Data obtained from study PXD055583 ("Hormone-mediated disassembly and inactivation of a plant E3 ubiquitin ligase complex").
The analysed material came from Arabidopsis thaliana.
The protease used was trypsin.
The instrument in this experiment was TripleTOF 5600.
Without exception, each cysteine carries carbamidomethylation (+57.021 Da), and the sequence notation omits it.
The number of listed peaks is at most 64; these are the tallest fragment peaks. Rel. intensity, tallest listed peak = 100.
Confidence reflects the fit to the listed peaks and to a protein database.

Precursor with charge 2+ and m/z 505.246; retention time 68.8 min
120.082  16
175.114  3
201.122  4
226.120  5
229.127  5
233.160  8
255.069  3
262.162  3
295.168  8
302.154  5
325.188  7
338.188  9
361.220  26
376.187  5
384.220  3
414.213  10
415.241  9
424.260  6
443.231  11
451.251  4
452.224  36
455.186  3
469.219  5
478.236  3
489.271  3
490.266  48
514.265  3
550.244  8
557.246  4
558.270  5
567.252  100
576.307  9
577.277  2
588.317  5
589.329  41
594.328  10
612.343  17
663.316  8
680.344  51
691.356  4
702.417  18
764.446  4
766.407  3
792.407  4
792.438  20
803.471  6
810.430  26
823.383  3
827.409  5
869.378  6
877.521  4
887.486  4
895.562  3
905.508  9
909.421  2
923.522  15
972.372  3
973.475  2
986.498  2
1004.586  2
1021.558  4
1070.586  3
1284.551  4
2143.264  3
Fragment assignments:
- 567.252: y4
- 680.344: y5
- 452.224: y3
- 120.082: immonium F
- 443.231: b4
- 414.213: y6++
- 338.188: y2
- 663.316: y5-NH3
- 827.409: y6
- 376.187: internal FLD
- 302.154: a3
Peptide call: (-17.03)-QAFLDNYR (confidence 0.98)
Formula: C46H64N12O14
Calculated mass: 1008.4665 Da
Bond coverage: 5 of 7
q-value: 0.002
Residues the ladder does not order: Q1-A2, Y7-R8